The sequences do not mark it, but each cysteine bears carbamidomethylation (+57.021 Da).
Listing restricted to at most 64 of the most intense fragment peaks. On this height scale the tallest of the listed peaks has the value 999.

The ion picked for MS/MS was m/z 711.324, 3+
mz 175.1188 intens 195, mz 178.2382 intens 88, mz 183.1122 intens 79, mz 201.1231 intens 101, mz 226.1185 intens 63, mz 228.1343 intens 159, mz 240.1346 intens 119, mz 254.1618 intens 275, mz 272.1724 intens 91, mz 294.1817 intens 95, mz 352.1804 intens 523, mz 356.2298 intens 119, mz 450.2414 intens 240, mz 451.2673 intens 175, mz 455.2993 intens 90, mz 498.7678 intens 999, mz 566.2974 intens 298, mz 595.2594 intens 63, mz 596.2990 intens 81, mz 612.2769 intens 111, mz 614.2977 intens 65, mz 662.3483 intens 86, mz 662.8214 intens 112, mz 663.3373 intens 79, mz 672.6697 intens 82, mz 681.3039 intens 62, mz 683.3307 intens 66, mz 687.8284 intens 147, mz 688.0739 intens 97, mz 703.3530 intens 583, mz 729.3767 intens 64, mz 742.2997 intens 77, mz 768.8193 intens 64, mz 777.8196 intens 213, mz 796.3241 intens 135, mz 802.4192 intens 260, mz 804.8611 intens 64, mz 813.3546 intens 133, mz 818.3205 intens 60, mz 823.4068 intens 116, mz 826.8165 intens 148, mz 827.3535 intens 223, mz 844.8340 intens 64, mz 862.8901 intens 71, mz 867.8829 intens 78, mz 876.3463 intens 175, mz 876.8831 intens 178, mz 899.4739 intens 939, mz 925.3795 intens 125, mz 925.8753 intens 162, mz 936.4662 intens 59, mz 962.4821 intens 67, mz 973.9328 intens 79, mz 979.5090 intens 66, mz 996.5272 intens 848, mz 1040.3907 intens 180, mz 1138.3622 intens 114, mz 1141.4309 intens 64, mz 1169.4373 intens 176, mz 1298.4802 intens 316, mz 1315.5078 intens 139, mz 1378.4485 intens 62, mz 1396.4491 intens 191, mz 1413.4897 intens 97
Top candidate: not identified

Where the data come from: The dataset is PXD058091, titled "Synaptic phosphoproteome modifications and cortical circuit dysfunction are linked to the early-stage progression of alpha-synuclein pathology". Species sampled: Mus musculus. Sample details: strain: C57; material: sensorimotor cortex homogenate; treatment: monomeric alpha-synuclein (control); time: 3 months post-injection; extract: phosphopeptide enrichment (PolyMAC). Proteins were cut into peptides with trypsin. Measured on Orbitrap Fusion Lumos (HCD).